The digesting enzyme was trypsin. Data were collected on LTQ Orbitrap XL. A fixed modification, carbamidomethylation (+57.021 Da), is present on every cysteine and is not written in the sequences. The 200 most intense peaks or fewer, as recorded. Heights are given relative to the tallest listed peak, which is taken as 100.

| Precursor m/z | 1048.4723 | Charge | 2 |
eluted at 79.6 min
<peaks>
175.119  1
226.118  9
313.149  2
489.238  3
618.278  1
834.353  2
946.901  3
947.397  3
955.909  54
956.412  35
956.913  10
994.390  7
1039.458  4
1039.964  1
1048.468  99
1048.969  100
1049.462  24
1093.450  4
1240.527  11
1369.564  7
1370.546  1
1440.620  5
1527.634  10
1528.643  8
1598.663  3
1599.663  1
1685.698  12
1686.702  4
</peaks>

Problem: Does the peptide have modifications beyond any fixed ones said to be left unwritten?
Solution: None.

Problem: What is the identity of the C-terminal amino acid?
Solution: Arginine, R.

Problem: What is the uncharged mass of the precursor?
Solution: The m/z less the proton mass (1.00728), all multiplied by 2, is 2094.930 Da.

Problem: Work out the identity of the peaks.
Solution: 175.119: y1, 226.118: int(PQ), 313.149: int(PQS), 489.238: y5, 618.278: y6, 834.353: y8, 946.901: y18-H2O^2, 947.397: y18-H2O^2 M+1, 955.909: y18^2, 956.412: y18^2 M+1, 956.913: y18^2 M+2, 994.390: y9, 1039.458: parent-H2O^2, 1039.964: parent-H2O^2 M+1, 1048.468: parent^2, 1048.969: parent^2 M+1, 1049.462: parent^2 M+2, 1093.450: y10, 1240.527: y11, 1369.564: y12, 1440.620: y13, 1527.634: y14, 1528.643: y14 M+1, 1598.663: y15, 1599.663: y15 M+1, 1685.698: y16, 1686.702: y16 M+1

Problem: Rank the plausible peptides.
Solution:
* GKPQSASAEFVCSEEGGAER 99%

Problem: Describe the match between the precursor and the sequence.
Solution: The m/z calculates to 1048.4711, so the error is +1.1 ppm.

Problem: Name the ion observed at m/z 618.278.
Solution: m/z 618.278 represents y6, namely the last 6 residues (EGGAER), charge 1+.